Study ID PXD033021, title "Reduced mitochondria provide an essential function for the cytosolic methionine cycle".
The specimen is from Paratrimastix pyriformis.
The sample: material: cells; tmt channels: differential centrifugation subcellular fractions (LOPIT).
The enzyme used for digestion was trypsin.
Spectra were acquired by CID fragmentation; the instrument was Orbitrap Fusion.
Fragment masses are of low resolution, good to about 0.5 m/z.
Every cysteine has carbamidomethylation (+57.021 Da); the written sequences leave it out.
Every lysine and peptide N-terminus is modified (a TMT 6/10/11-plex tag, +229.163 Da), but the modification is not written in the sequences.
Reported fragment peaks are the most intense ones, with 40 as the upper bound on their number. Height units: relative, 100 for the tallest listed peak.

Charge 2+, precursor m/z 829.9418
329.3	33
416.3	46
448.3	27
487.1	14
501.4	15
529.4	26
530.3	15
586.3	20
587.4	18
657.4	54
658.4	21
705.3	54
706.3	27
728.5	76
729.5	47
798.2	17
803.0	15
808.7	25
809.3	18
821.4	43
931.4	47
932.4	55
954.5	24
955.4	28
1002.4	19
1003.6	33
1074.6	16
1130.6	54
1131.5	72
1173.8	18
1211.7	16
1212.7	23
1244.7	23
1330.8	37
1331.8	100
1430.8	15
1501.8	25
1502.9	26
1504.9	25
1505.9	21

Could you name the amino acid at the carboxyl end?
Arginine (R)

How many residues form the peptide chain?
The peptide is 14 residues long.

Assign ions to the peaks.
- y3, 448.3
- y6, 705.3
- y8, 931.4
- y9, 1002.4
- y11, 1130.6
- y13, 1330.8
- b1, 329.3
- b2, 416.3
- b3, 529.4
- b4, 586.3
- b5, 657.4
- b6, 728.5
- b8, 954.5
- b11, 1211.7
- a3, 501.4
- b5 isotope, 658.4
- y6 isotope, 706.3
- b6 isotope, 729.5

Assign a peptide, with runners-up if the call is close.
VSIGAAPEAGELCR (confidence 99%)

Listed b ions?
b1, b2, b3, b4, b5, b6, b8 and b11.

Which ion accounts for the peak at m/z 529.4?
Peak m/z 529.4 -> b3: the first 3 residues (VSI), charge 1+.

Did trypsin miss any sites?
No missed cleavages.

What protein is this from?
Alpha-1,6-mannosyl-glycoprotein 2-beta-N-acetylglucosaminyltransferase (PAPYR_3117, A0ABQ8US04), residues 275 to 288.